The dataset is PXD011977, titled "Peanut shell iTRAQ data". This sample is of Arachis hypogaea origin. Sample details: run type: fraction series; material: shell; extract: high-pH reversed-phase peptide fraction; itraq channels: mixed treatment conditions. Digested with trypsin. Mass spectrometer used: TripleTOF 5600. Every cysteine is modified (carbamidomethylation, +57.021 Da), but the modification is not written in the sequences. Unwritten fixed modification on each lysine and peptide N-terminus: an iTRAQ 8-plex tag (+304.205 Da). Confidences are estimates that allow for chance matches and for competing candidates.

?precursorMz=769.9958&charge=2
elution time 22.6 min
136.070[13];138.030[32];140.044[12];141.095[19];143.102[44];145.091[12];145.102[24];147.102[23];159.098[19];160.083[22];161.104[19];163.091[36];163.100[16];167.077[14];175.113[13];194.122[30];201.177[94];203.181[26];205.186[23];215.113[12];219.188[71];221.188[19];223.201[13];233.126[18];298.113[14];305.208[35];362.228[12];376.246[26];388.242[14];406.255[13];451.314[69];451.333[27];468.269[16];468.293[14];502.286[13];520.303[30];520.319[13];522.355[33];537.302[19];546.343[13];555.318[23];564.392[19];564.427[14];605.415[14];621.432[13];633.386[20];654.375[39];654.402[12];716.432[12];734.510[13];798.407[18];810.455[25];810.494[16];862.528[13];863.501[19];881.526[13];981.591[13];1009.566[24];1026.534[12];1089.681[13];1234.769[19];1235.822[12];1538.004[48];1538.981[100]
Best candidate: TNLTQLIK
Estimated probability: 90%
Modified residues: only the fixed ones
Molecular formula: C55[13C]14H123N17[15N]2O19
Error: +7.6 ppm
Matched intensity: 14%
Precursor neutral mass: 1537.977 Da
Order taken from the database: T4-L6
Peak annotations: 451.314 -> y1+, 564.392 -> y2+, 406.255 -> b1+, 520.303 -> b2+, 633.386 -> b3+, 502.286 -> b2-H2O+, 716.432 -> b4-H2O+, 305.208 -> tag ion